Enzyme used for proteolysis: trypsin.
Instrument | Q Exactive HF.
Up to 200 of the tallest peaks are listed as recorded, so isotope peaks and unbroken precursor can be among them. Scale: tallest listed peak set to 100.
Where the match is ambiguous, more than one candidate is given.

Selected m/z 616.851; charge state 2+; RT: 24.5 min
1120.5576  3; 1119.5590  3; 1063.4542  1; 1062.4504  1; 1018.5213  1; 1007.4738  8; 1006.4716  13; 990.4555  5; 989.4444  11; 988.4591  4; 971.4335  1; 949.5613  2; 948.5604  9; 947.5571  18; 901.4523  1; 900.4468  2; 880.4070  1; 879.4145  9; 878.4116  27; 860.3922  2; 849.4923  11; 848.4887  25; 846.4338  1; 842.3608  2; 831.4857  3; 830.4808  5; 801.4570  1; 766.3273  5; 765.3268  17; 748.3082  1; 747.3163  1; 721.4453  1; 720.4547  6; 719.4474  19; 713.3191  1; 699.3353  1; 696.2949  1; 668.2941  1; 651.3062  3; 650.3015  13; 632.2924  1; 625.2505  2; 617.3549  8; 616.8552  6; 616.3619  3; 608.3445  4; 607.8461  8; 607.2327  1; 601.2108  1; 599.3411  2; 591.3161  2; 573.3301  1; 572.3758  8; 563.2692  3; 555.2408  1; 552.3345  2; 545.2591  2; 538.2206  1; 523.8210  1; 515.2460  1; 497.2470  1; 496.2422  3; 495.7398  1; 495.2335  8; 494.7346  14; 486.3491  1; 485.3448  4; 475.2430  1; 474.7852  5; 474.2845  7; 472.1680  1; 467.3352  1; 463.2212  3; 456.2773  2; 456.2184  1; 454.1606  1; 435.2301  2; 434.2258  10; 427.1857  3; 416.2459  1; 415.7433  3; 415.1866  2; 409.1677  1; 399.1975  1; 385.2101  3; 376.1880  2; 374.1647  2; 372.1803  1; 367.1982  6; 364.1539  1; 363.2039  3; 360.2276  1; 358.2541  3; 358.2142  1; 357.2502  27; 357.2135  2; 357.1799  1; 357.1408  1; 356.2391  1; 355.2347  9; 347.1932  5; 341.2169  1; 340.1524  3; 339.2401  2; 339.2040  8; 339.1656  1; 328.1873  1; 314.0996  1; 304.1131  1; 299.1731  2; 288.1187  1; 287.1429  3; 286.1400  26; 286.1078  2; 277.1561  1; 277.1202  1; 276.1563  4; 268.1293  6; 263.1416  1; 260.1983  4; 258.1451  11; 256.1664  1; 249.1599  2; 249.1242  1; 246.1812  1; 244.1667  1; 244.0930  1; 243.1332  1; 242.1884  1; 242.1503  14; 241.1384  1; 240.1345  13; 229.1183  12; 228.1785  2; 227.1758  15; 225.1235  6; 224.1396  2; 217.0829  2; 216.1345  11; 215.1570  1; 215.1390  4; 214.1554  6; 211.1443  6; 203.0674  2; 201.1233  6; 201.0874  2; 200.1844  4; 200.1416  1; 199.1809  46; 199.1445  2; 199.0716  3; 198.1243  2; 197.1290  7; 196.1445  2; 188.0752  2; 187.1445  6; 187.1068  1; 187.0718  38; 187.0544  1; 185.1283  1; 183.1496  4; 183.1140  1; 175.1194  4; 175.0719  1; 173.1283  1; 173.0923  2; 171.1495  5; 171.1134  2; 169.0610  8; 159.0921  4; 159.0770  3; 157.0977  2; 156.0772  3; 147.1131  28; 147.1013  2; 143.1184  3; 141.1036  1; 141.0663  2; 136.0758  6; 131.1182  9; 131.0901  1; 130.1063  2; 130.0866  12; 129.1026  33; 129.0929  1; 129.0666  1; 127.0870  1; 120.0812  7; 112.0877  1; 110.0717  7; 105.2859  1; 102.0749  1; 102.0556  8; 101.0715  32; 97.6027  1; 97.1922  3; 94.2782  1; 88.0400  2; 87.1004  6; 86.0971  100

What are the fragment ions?
| m/z | ion |
|---|---|
| 86.0971 | imm(L/I) |
| 187.0718 | b2 |
| 129.1026 | y1-H2O |
| 147.1131 | y1 |
| 357.2502 | y3 |
| 286.1400 | b3 |
| 848.4887 | y7 |
| 719.4474 | y6 |
| 947.5571 | y8 |
| 130.0866 | y1-NH3 |
| 229.1183 | internal-VE |
| 849.4923 | y7 isotope |
| 258.1451 | a3 |
| 216.1345 | internal-SK |
| 948.5604 | y8 isotope |
| 102.0556 | a1 |
| 607.8461 | precursor-H2O^2 |
| 169.0610 | b2-H2O |
| 572.3758 | y5 |
| 474.2845 | y8^2 |
| 120.0812 | imm(F) |
| 201.1233 | internal-VE-CO |
| 87.1004 | imm(L/I) isotope |
| 268.1293 | b3-H2O |
| 720.4547 | y6 isotope |
| 367.1982 | b4-H2O |
| 211.1443 | internal-PI |
| 830.4808 | y7-H2O |
| 171.1495 | internal-VV-CO |
| 474.7852 | y8^2 isotope |
| 485.3448 | y4 |
| 183.1496 | internal-PI-CO |
| 260.1983 | y2 |
| 608.3445 | precursor-H2O^2 isotope |
| 159.0770 | a2 |
| 363.2039 | internal-FSK |
| 415.7433 | y7-H2O^2 |
| 358.2541 | y3 isotope |
| 385.2101 | b4 |
| 831.4857 | y7-H2O isotope |
| 287.1429 | b3 isotope |
| 463.2212 | internal-VEFS |
| 157.0977 | internal-GV |
| 199.1445 | internal-VV |
| 339.2401 | y3-H2O |
| 188.0752 | b2 isotope |
| 376.1880 | internal-VEF |
| 198.1243 | internal-SK-H2O |
| 357.2135 | a4 |
| 130.1063 | y1-H2O isotope |
| 949.5613 | y8 2nd isotope |
| 277.1202 | internal-EF |
| 364.1539 | internal-EFS |
| 416.2459 | y7-H2O^2 isotope |
| 486.3491 | y4 isotope |
| 523.8210 | y9^2 |
| 467.3352 | y4-H2O |
| 360.2276 | y6^2 |
| 328.1873 | internal-VVE |
| 131.0901 | y1-NH3 isotope |
| 249.1242 | internal-EF-CO |
| 256.1664 | internal-GVV |
| 242.1884 | y2-H2O |
| 358.2142 | a4 isotope |

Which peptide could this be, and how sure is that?
EGVVEFSKPIK
Estimated probability: 99%

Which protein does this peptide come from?
Apolipophorins (Q9U943, Locusta migratoria), residues 2639 to 2649.

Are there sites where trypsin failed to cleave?
No missed cleavages.